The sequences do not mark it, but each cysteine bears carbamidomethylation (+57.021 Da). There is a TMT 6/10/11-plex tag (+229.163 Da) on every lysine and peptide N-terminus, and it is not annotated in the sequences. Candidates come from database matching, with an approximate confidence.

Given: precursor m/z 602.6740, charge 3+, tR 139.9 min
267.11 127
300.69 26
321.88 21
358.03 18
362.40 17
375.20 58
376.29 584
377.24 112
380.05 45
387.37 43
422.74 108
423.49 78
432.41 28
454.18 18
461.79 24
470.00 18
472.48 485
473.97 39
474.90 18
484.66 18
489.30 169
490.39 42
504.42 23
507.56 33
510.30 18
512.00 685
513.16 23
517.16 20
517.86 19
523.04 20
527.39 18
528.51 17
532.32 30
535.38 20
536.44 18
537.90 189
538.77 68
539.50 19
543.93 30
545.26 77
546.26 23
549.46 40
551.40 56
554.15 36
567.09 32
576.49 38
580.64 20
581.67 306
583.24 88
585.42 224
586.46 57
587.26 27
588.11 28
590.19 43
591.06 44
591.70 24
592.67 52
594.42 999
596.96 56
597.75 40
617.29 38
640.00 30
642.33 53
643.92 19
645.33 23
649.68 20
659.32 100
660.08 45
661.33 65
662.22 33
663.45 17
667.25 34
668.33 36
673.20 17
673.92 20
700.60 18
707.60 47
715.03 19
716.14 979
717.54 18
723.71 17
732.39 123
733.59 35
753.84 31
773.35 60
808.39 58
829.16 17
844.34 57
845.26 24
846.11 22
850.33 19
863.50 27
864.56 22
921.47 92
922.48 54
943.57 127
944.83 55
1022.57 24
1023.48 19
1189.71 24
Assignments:
376.29  y1
489.30  y2
617.29  y3
732.39  y4
863.50  y5
583.24  y8^2
545.26  b3
642.33  b4
773.35  b5
844.34  b6
422.74  b6^2
943.57  b7
472.48  b7^2
537.90  b8^2
659.32  b10^2
716.14  b11^2
377.24  y1 M+1
490.39  y2 M+1
546.26  b3 M+1
733.59  y4 M+1
845.26  b6 M+1
Assignment: APFPMAVMDQLK [almost certain, 99%]
PTMs: only the fixed ones | Bonds covered: 9 of 11 | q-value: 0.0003 | From protein: Pyruvate, phosphate dikinase (PPDK, A0SNX6) | Measured neutral mass: 1805.000 Da | Residues the ladder does not order: A1-F3

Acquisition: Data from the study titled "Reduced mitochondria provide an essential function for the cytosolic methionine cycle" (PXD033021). Biological source: Paratrimastix pyriformis. The enzyme used for digestion was trypsin. Precursors were fragmented using CID; instrument: Orbitrap Fusion. Fragment tolerance: 0.5 m/z.